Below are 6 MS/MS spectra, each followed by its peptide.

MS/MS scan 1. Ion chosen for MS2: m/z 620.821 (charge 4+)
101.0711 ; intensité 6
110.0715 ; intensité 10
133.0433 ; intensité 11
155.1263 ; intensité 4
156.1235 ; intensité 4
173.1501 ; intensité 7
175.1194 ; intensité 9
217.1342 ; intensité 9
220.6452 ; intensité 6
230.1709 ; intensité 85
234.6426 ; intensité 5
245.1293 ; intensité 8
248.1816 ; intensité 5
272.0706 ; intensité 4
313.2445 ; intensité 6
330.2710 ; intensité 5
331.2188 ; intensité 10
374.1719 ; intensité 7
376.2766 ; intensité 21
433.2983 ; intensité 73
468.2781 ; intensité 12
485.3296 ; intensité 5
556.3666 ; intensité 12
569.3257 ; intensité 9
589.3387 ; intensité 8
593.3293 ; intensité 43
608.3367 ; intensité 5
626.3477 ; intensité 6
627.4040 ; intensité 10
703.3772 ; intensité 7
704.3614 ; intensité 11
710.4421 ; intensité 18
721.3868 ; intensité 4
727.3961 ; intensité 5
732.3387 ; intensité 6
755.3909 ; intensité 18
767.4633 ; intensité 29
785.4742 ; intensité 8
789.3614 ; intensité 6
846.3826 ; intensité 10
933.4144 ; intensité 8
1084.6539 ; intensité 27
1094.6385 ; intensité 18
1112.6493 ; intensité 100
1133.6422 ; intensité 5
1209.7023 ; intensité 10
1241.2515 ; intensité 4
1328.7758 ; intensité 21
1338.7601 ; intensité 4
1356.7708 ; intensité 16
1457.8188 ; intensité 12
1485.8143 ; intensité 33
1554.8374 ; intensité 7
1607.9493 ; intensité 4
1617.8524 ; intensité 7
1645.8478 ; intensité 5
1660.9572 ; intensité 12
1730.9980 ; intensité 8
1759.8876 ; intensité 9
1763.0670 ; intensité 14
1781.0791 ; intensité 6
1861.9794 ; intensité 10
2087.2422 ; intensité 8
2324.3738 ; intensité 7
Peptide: [TMT6plex]-THTGEK[TMT6plex]PFEC[Carbamidomethyl]NQC[Carbamidomethyl]GK[TMT6plex] (99%)
PTMs: a TMT 6/10/11-plex tag on the N-terminus, a TMT 6/10/11-plex tag on K6, carbamidomethylation on C10, carbamidomethylation on C13 and a TMT 6/10/11-plex tag on K15
Calculated mass: 2479.2556 Da
Intensity explained: 71%
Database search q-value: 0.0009
Source protein: Zinc finger protein 180 (ZNF180, Q9UJW8)
Stretches of unproven order: none
Matched peaks:
101.0711 ; intensité 6 = imm. Q
110.0715 ; intensité 10 = imm. H
133.0433 ; intensité 11 = imm. C(cam)
155.1263 ; intensité 4 = none
156.1235 ; intensité 4 = none
173.1501 ; intensité 7 = none
175.1194 ; intensité 9 = none
217.1342 ; intensité 9 = int. PF-CO
220.6452 ; intensité 6 = none
230.1709 ; intensité 85 = whole tag
234.6426 ; intensité 5 = b2^2
245.1293 ; intensité 8 = int. PF
248.1816 ; intensité 5 = none
272.0706 ; intensité 4 = none
313.2445 ; intensité 6 = none
330.2710 ; intensité 5 = none
331.2188 ; intensité 10 = b1
374.1719 ; intensité 7 = int. PFE
376.2766 ; intensité 21 = y1
433.2983 ; intensité 73 = y2
468.2781 ; intensité 12 = b2
485.3296 ; intensité 5 = none
556.3666 ; intensité 12 = none
569.3257 ; intensité 9 = b3
589.3387 ; intensité 8 = none
593.3293 ; intensité 43 = y3
608.3367 ; intensité 5 = b4-H2O
626.3477 ; intensité 6 = b4
627.4040 ; intensité 10 = none
703.3772 ; intensité 7 = y4-H2O
704.3614 ; intensité 11 = y4-NH3
710.4421 ; intensité 18 = none
721.3868 ; intensité 4 = y4
727.3961 ; intensité 5 = a5
732.3387 ; intensité 6 = none
755.3909 ; intensité 18 = b5
767.4633 ; intensité 29 = none
785.4742 ; intensité 8 = none
789.3614 ; intensité 6 = none
846.3826 ; intensité 10 = none
933.4144 ; intensité 8 = none
1084.6539 ; intensité 27 = a6
1094.6385 ; intensité 18 = b6-H2O
1112.6493 ; intensité 100 = b6
1133.6422 ; intensité 5 = none
1209.7023 ; intensité 10 = b7
1241.2515 ; intensité 4 = none
1328.7758 ; intensité 21 = a8
1338.7601 ; intensité 4 = b8-H2O
1356.7708 ; intensité 16 = b8
1457.8188 ; intensité 12 = a9
1485.8143 ; intensité 33 = b9
1554.8374 ; intensité 7 = none
1607.9493 ; intensité 4 = none
1617.8524 ; intensité 7 = a10
1645.8478 ; intensité 5 = b10
1660.9572 ; intensité 12 = none
1730.9980 ; intensité 8 = none
1759.8876 ; intensité 9 = b11
1763.0670 ; intensité 14 = none
1781.0791 ; intensité 6 = none
1861.9794 ; intensité 10 = none
2087.2422 ; intensité 8 = none
2324.3738 ; intensité 7 = none

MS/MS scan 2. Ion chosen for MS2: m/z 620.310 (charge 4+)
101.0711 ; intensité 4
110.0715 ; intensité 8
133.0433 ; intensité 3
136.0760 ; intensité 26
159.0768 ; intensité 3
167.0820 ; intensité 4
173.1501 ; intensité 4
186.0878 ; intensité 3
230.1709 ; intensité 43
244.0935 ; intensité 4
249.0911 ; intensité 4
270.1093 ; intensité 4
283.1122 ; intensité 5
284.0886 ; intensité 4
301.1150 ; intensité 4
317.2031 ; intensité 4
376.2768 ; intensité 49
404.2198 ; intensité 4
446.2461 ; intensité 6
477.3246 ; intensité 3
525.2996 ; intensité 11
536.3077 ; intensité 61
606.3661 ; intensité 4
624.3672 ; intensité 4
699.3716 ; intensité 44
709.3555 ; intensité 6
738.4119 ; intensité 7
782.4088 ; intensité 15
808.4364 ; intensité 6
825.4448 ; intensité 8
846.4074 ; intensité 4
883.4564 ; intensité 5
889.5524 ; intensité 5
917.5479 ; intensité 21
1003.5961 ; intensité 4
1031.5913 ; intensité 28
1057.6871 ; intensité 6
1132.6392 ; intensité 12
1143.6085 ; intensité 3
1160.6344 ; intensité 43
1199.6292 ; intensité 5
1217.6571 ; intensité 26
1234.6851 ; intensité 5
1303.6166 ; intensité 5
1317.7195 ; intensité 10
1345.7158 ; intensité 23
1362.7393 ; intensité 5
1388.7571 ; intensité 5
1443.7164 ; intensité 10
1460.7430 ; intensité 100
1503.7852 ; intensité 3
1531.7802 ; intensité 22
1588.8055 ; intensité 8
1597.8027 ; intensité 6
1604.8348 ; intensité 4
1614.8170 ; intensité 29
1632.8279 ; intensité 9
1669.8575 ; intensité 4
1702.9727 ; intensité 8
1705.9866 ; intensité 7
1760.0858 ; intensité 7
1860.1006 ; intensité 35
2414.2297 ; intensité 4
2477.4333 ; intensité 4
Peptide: [TMT6plex]-SENK[TMT6plex]NEGQDATM[Oxidation]YC[Carbamidomethyl]K[TMT6plex] (99%)
PTMs: a TMT 6/10/11-plex tag on the N-terminus, a TMT 6/10/11-plex tag on K4, oxidation on M12, carbamidomethylation on C14 and a TMT 6/10/11-plex tag on K15
Calculated mass: 2477.2135 Da
Intensity explained: 76%
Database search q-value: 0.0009
Source protein: Neuroplastin (NPTN, Q9Y639)
Stretches of unproven order: N3-K4
Matched peaks:
101.0711 ; intensité 4 = imm. Q
110.0715 ; intensité 8 = none
133.0433 ; intensité 3 = imm. C(cam)
136.0760 ; intensité 26 = imm. Y
159.0768 ; intensité 3 = none
167.0820 ; intensité 4 = none
173.1501 ; intensité 4 = none
186.0878 ; intensité 3 = int. GQ
230.1709 ; intensité 43 = whole tag
244.0935 ; intensité 4 = int. EN
249.0911 ; intensité 4 = int. TM[Oxidation]
270.1093 ; intensité 4 = none
283.1122 ; intensité 5 = none
284.0886 ; intensité 4 = none
301.1150 ; intensité 4 = int. NEG
317.2031 ; intensité 4 = b1
376.2768 ; intensité 49 = y1
404.2198 ; intensité 4 = none
446.2461 ; intensité 6 = b2
477.3246 ; intensité 3 = none
525.2996 ; intensité 11 = none
536.3077 ; intensité 61 = y2
606.3661 ; intensité 4 = none
624.3672 ; intensité 4 = none
699.3716 ; intensité 44 = y3
709.3555 ; intensité 6 = none
738.4119 ; intensité 7 = none
782.4088 ; intensité 15 = y4-CH4SO
808.4364 ; intensité 6 = none
825.4448 ; intensité 8 = none
846.4074 ; intensité 4 = y4
883.4564 ; intensité 5 = y5-CH4SO
889.5524 ; intensité 5 = a4
917.5479 ; intensité 21 = b4
1003.5961 ; intensité 4 = a5
1031.5913 ; intensité 28 = b5
1057.6871 ; intensité 6 = none
1132.6392 ; intensité 12 = a6
1143.6085 ; intensité 3 = b6-NH3
1160.6344 ; intensité 43 = b6
1199.6292 ; intensité 5 = none
1217.6571 ; intensité 26 = b7
1234.6851 ; intensité 5 = none
1303.6166 ; intensité 5 = none
1317.7195 ; intensité 10 = a8
1345.7158 ; intensité 23 = b8
1362.7393 ; intensité 5 = none
1388.7571 ; intensité 5 = none
1443.7164 ; intensité 10 = b9-NH3
1460.7430 ; intensité 100 = b9
1503.7852 ; intensité 3 = a10
1531.7802 ; intensité 22 = b10
1588.8055 ; intensité 8 = none
1597.8027 ; intensité 6 = none
1604.8348 ; intensité 4 = a11
1614.8170 ; intensité 29 = b11-H2O
1632.8279 ; intensité 9 = b11
1669.8575 ; intensité 4 = none
1702.9727 ; intensité 8 = none
1705.9866 ; intensité 7 = none
1760.0858 ; intensité 7 = none
1860.1006 ; intensité 35 = none
2414.2297 ; intensité 4 = none
2477.4333 ; intensité 4 = none

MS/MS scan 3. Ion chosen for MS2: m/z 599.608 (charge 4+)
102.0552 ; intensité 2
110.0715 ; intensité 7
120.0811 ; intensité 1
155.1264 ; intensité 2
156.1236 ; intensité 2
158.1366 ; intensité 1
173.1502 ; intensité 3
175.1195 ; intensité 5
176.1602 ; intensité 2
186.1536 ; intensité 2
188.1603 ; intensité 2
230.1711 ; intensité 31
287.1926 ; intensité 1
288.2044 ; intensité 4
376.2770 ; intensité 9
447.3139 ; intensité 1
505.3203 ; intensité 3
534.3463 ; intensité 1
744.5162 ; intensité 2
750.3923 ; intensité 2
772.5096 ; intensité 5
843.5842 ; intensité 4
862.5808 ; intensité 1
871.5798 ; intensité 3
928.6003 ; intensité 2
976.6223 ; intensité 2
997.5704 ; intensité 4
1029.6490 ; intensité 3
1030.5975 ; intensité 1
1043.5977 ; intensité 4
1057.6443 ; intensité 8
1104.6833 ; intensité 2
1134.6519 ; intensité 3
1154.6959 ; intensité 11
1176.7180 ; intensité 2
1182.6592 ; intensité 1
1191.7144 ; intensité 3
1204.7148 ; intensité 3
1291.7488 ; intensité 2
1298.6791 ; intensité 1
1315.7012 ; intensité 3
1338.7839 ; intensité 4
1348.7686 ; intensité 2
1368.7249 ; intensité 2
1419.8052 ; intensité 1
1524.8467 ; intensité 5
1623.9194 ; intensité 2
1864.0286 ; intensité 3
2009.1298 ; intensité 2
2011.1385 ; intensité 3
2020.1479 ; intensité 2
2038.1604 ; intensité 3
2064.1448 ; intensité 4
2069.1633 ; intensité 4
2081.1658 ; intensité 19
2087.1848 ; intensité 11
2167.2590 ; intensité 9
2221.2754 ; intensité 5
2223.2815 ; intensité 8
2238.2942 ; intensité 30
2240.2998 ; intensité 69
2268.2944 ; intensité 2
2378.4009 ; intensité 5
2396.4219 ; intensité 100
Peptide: [TMT6plex]-GQK[TMT6plex]VGEFSGANK[TMT6plex]EK[TMT6plex] (99%)
PTMs: a TMT 6/10/11-plex tag on the N-terminus, a TMT 6/10/11-plex tag on K3, a TMT 6/10/11-plex tag on K12 and a TMT 6/10/11-plex tag on K14
Calculated mass: 2394.4042 Da
Intensity explained: 24%
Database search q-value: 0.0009
Source protein: Thioredoxin (TXN, P10599)
Stretches of unproven order: Q2-K3
Matched peaks:
102.0552 ; intensité 2 = imm. E
110.0715 ; intensité 7 = none
120.0811 ; intensité 1 = imm. F
155.1264 ; intensité 2 = none
156.1236 ; intensité 2 = none
158.1366 ; intensité 1 = none
173.1502 ; intensité 3 = none
175.1195 ; intensité 5 = none
176.1602 ; intensité 2 = none
186.1536 ; intensité 2 = none
188.1603 ; intensité 2 = none
230.1711 ; intensité 31 = whole tag
287.1926 ; intensité 1 = b1
288.2044 ; intensité 4 = none
376.2770 ; intensité 9 = y1
447.3139 ; intensité 1 = none
505.3203 ; intensité 3 = y2
534.3463 ; intensité 1 = none
744.5162 ; intensité 2 = a3
750.3923 ; intensité 2 = none
772.5096 ; intensité 5 = b3
843.5842 ; intensité 4 = a4
862.5808 ; intensité 1 = y3
871.5798 ; intensité 3 = b4
928.6003 ; intensité 2 = b5
976.6223 ; intensité 2 = y4
997.5704 ; intensité 4 = none
1029.6490 ; intensité 3 = y5-H2O
1030.5975 ; intensité 1 = none
1043.5977 ; intensité 4 = none
1057.6443 ; intensité 8 = b6
1104.6833 ; intensité 2 = y6
1134.6519 ; intensité 3 = none
1154.6959 ; intensité 11 = none
1176.7180 ; intensité 2 = a7
1182.6592 ; intensité 1 = none
1191.7144 ; intensité 3 = y7
1204.7148 ; intensité 3 = b7
1291.7488 ; intensité 2 = b8
1298.6791 ; intensité 1 = none
1315.7012 ; intensité 3 = none
1338.7839 ; intensité 4 = y8
1348.7686 ; intensité 2 = b9
1368.7249 ; intensité 2 = none
1419.8052 ; intensité 1 = b10
1524.8467 ; intensité 5 = y10
1623.9194 ; intensité 2 = y11
1864.0286 ; intensité 3 = none
2009.1298 ; intensité 2 = none
2011.1385 ; intensité 3 = none
2020.1479 ; intensité 2 = b13
2038.1604 ; intensité 3 = none
2064.1448 ; intensité 4 = none
2069.1633 ; intensité 4 = none
2081.1658 ; intensité 19 = none
2087.1848 ; intensité 11 = none
2167.2590 ; intensité 9 = none
2221.2754 ; intensité 5 = none
2223.2815 ; intensité 8 = none
2238.2942 ; intensité 30 = none
2240.2998 ; intensité 69 = none
2268.2944 ; intensité 2 = none
2378.4009 ; intensité 5 = none
2396.4219 ; intensité 100 = none

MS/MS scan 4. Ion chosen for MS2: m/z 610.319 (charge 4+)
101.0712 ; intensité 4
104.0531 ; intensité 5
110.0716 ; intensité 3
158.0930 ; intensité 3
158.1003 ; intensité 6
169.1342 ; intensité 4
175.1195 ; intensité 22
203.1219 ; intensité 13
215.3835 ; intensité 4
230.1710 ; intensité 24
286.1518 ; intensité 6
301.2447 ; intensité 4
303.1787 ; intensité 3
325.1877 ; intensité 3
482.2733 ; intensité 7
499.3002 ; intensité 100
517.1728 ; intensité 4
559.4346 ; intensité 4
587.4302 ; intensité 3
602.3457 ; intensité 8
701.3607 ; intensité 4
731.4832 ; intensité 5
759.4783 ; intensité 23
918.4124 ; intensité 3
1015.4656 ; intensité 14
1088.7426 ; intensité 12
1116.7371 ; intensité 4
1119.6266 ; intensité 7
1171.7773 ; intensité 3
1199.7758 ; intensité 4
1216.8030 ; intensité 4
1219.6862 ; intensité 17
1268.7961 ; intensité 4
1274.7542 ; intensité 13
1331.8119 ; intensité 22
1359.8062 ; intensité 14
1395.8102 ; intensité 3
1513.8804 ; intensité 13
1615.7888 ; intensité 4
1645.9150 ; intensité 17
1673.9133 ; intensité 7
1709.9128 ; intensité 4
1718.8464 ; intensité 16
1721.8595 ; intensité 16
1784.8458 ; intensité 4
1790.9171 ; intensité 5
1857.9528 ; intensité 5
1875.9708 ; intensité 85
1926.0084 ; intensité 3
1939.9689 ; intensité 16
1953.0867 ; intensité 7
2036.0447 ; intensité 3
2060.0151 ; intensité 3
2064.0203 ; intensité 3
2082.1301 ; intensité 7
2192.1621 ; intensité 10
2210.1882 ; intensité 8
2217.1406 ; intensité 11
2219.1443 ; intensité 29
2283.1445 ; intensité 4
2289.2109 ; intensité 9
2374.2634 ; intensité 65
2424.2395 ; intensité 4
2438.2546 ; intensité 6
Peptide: [TMT6plex]-K[TMT6plex]GDK[TMT6plex]M[Oxidation]C[Carbamidomethyl]PGC[Carbamidomethyl]SDPVQR (99%)
PTMs: a TMT 6/10/11-plex tag on the N-terminus, a TMT 6/10/11-plex tag on K1, a TMT 6/10/11-plex tag on K4, oxidation on M5, carbamidomethylation on C6 and carbamidomethylation on C9
Calculated mass: 2437.2485 Da
Intensity explained: 54%
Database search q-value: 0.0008
Source protein: E3 ubiquitin-protein ligase Hakai (CBLL1, Q75N03)
Stretches of unproven order: G2-D3, M5-C6, G8-C9, S10-D11, P12-V13
Matched peaks:
101.0712 ; intensité 4 = imm. Q
104.0531 ; intensité 5 = imm. M
110.0716 ; intensité 3 = none
158.0930 ; intensité 3 = y1-NH3
158.1003 ; intensité 6 = none
169.1342 ; intensité 4 = none
175.1195 ; intensité 22 = y1
203.1219 ; intensité 13 = none
215.3835 ; intensité 4 = none
230.1710 ; intensité 24 = whole tag
286.1518 ; intensité 6 = y2-NH3
301.2447 ; intensité 4 = none
303.1787 ; intensité 3 = y2
325.1877 ; intensité 3 = int. PVQ
482.2733 ; intensité 7 = y4-NH3
499.3002 ; intensité 100 = y4
517.1728 ; intensité 4 = int. PGC[Carbamidomethyl]SD
559.4346 ; intensité 4 = a1
587.4302 ; intensité 3 = b1
602.3457 ; intensité 8 = none
701.3607 ; intensité 4 = y6
731.4832 ; intensité 5 = a3
759.4783 ; intensité 23 = b3
918.4124 ; intensité 3 = y8
1015.4656 ; intensité 14 = y9
1088.7426 ; intensité 12 = a4
1116.7371 ; intensité 4 = b4
1119.6266 ; intensité 7 = none
1171.7773 ; intensité 3 = none
1199.7758 ; intensité 4 = b5-CH4SO
1216.8030 ; intensité 4 = none
1219.6862 ; intensité 17 = none
1268.7961 ; intensité 4 = none
1274.7542 ; intensité 13 = none
1331.8119 ; intensité 22 = none
1359.8062 ; intensité 14 = b6-CH4SO
1395.8102 ; intensité 3 = none
1513.8804 ; intensité 13 = b8-CH4SO
1615.7888 ; intensité 4 = y12-CH4SO
1645.9150 ; intensité 17 = none
1673.9133 ; intensité 7 = b9-CH4SO
1709.9128 ; intensité 4 = none
1718.8464 ; intensité 16 = none
1721.8595 ; intensité 16 = none
1784.8458 ; intensité 4 = none
1790.9171 ; intensité 5 = none
1857.9528 ; intensité 5 = none
1875.9708 ; intensité 85 = b11-CH4SO
1926.0084 ; intensité 3 = none
1939.9689 ; intensité 16 = b11
1953.0867 ; intensité 7 = none
2036.0447 ; intensité 3 = none
2060.0151 ; intensité 3 = none
2064.0203 ; intensité 3 = none
2082.1301 ; intensité 7 = none
2192.1621 ; intensité 10 = none
2210.1882 ; intensité 8 = none
2217.1406 ; intensité 11 = none
2219.1443 ; intensité 29 = none
2283.1445 ; intensité 4 = none
2289.2109 ; intensité 9 = none
2374.2634 ; intensité 65 = none
2424.2395 ; intensité 4 = none
2438.2546 ; intensité 6 = parent

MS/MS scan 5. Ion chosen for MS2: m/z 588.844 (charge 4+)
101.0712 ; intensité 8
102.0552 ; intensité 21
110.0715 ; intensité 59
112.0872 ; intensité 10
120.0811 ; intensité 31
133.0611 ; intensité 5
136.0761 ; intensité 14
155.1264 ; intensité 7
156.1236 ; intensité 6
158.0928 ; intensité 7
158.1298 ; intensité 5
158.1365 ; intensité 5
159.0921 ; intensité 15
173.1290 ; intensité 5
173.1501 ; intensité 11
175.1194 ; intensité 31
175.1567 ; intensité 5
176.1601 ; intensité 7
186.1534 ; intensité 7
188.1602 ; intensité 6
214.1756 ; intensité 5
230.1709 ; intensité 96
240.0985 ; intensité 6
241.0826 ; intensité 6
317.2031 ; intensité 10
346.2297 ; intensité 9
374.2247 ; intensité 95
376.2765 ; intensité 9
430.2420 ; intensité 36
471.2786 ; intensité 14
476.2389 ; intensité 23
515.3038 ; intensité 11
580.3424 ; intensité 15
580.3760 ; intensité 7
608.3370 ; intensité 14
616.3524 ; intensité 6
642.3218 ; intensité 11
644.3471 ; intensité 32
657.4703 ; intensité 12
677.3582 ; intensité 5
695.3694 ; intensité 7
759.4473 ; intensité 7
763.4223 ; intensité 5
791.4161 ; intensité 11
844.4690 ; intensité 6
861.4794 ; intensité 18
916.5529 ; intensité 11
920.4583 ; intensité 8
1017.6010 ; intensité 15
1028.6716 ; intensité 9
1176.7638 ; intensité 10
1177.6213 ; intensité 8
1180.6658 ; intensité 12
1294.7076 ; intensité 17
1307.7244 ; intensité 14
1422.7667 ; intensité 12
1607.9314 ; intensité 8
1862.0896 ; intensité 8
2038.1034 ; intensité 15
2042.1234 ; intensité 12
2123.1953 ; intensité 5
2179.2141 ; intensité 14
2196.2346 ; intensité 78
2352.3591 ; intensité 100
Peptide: [TMT6plex]-AK[TMT6plex]EETYNQLLDK[TMT6plex]GR (90%)
PTMs: a TMT 6/10/11-plex tag on the N-terminus, a TMT 6/10/11-plex tag on K2 and a TMT 6/10/11-plex tag on K12
Calculated mass: 2351.3417 Da
Intensity explained: 32%
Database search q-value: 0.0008
Source protein: Microtubule-actin cross-linking factor 1, isoforms 6/7 (MACF1, O94854)
Stretches of unproven order: A1-E4, L9-G13
Matched peaks:
101.0712 ; intensité 8 = imm. Q
102.0552 ; intensité 21 = imm. E
110.0715 ; intensité 59 = none
112.0872 ; intensité 10 = imm. R-NH3
120.0811 ; intensité 31 = none
133.0611 ; intensité 5 = none
136.0761 ; intensité 14 = imm. Y
155.1264 ; intensité 7 = none
156.1236 ; intensité 6 = none
158.0928 ; intensité 7 = y1-NH3
158.1298 ; intensité 5 = none
158.1365 ; intensité 5 = none
159.0921 ; intensité 15 = none
173.1290 ; intensité 5 = none
173.1501 ; intensité 11 = none
175.1194 ; intensité 31 = y1
175.1567 ; intensité 5 = none
176.1601 ; intensité 7 = none
186.1534 ; intensité 7 = none
188.1602 ; intensité 6 = none
214.1756 ; intensité 5 = none
230.1709 ; intensité 96 = whole tag
240.0985 ; intensité 6 = none
241.0826 ; intensité 6 = none
317.2031 ; intensité 10 = none
346.2297 ; intensité 9 = none
374.2247 ; intensité 95 = none
376.2765 ; intensité 9 = none
430.2420 ; intensité 36 = none
471.2786 ; intensité 14 = none
476.2389 ; intensité 23 = none
515.3038 ; intensité 11 = none
580.3424 ; intensité 15 = none
580.3760 ; intensité 7 = none
608.3370 ; intensité 14 = none
616.3524 ; intensité 6 = none
642.3218 ; intensité 11 = none
644.3471 ; intensité 32 = none
657.4703 ; intensité 12 = none
677.3582 ; intensité 5 = none
695.3694 ; intensité 7 = none
759.4473 ; intensité 7 = none
763.4223 ; intensité 5 = none
791.4161 ; intensité 11 = none
844.4690 ; intensité 6 = none
861.4794 ; intensité 18 = none
916.5529 ; intensité 11 = b4
920.4583 ; intensité 8 = none
1017.6010 ; intensité 15 = b5
1028.6716 ; intensité 9 = none
1176.7638 ; intensité 10 = none
1177.6213 ; intensité 8 = none
1180.6658 ; intensité 12 = b6
1294.7076 ; intensité 17 = b7
1307.7244 ; intensité 14 = none
1422.7667 ; intensité 12 = b8
1607.9314 ; intensité 8 = none
1862.0896 ; intensité 8 = none
2038.1034 ; intensité 15 = none
2042.1234 ; intensité 12 = none
2123.1953 ; intensité 5 = none
2179.2141 ; intensité 14 = none
2196.2346 ; intensité 78 = none
2352.3591 ; intensité 100 = parent

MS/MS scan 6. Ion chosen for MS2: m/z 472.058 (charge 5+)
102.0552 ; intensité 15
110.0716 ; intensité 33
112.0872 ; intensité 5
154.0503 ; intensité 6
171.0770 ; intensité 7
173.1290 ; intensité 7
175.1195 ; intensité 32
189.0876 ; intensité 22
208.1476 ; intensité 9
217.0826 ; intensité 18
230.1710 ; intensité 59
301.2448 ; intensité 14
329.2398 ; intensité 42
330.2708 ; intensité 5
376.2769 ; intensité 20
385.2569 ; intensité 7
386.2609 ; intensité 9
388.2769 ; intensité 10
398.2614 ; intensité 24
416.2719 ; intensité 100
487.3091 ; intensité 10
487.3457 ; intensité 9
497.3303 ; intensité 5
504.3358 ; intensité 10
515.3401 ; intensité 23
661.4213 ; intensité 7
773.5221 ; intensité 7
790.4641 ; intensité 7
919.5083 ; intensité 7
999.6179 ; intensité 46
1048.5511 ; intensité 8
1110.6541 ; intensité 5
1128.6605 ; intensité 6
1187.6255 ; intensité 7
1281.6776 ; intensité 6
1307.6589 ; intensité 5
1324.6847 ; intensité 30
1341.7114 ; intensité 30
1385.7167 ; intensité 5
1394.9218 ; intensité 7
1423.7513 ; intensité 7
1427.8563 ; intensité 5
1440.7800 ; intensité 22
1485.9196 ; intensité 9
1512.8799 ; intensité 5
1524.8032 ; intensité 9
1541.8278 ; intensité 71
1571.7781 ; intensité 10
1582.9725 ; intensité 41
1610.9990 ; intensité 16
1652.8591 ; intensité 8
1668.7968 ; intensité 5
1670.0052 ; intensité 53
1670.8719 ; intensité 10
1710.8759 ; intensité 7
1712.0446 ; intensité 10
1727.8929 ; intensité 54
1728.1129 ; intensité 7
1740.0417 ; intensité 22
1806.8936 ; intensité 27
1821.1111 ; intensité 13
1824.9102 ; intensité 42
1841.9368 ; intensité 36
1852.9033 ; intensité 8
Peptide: [TMT6plex]-VSVNGETVHREEEK[TMT6plex]ER (99%)
PTMs: a TMT 6/10/11-plex tag on the N-terminus and a TMT 6/10/11-plex tag on K14
Calculated mass: 2355.2548 Da
Intensity explained: 63%
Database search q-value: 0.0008
Source protein: LIM and calponin homology domains-containing protein 1 (LIMCH1, Q9UPQ0)
Stretches of unproven order: H9-R10, K14-E15
Matched peaks:
102.0552 ; intensité 15 = imm. E
110.0716 ; intensité 33 = imm. H
112.0872 ; intensité 5 = imm. R-NH3
154.0503 ; intensité 6 = none
171.0770 ; intensité 7 = none
173.1290 ; intensité 7 = none
175.1195 ; intensité 32 = y1
189.0876 ; intensité 22 = none
208.1476 ; intensité 9 = none
217.0826 ; intensité 18 = none
230.1710 ; intensité 59 = whole tag
301.2448 ; intensité 14 = a1
329.2398 ; intensité 42 = b1
330.2708 ; intensité 5 = none
376.2769 ; intensité 20 = none
385.2569 ; intensité 7 = none
386.2609 ; intensité 9 = none
388.2769 ; intensité 10 = a2
398.2614 ; intensité 24 = b2-H2O
416.2719 ; intensité 100 = b2
487.3091 ; intensité 10 = int. EK[TMT6plex]
487.3457 ; intensité 9 = a3
497.3303 ; intensité 5 = b3-H2O
504.3358 ; intensité 10 = none
515.3401 ; intensité 23 = b3
661.4213 ; intensité 7 = y3
773.5221 ; intensité 7 = none
790.4641 ; intensité 7 = y4
919.5083 ; intensité 7 = y5
999.6179 ; intensité 46 = none
1048.5511 ; intensité 8 = y6
1110.6541 ; intensité 5 = none
1128.6605 ; intensité 6 = none
1187.6255 ; intensité 7 = y7-NH3
1281.6776 ; intensité 6 = none
1307.6589 ; intensité 5 = none
1324.6847 ; intensité 30 = y8-NH3
1341.7114 ; intensité 30 = y8
1385.7167 ; intensité 5 = none
1394.9218 ; intensité 7 = none
1423.7513 ; intensité 7 = y9-NH3
1427.8563 ; intensité 5 = none
1440.7800 ; intensité 22 = y9
1485.9196 ; intensité 9 = none
1512.8799 ; intensité 5 = none
1524.8032 ; intensité 9 = y10-NH3
1541.8278 ; intensité 71 = y10
1571.7781 ; intensité 10 = none
1582.9725 ; intensité 41 = none
1610.9990 ; intensité 16 = none
1652.8591 ; intensité 8 = y11-H2O
1668.7968 ; intensité 5 = none
1670.0052 ; intensité 53 = none
1670.8719 ; intensité 10 = y11
1710.8759 ; intensité 7 = y12-NH3
1712.0446 ; intensité 10 = none
1727.8929 ; intensité 54 = y12
1728.1129 ; intensité 7 = none
1740.0417 ; intensité 22 = none
1806.8936 ; intensité 27 = none
1821.1111 ; intensité 13 = none
1824.9102 ; intensité 42 = y13-NH3
1841.9368 ; intensité 36 = y13
1852.9033 ; intensité 8 = none

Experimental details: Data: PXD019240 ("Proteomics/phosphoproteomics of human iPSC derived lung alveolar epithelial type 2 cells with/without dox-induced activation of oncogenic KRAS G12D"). Sampled organism(s): Homo sapiens. Digestion: trypsin. Instrument of acquisition: Q Exactive HF-X. Peaks come from MaxQuant's processed lists, in which most multiply charged fragments are given as 1+.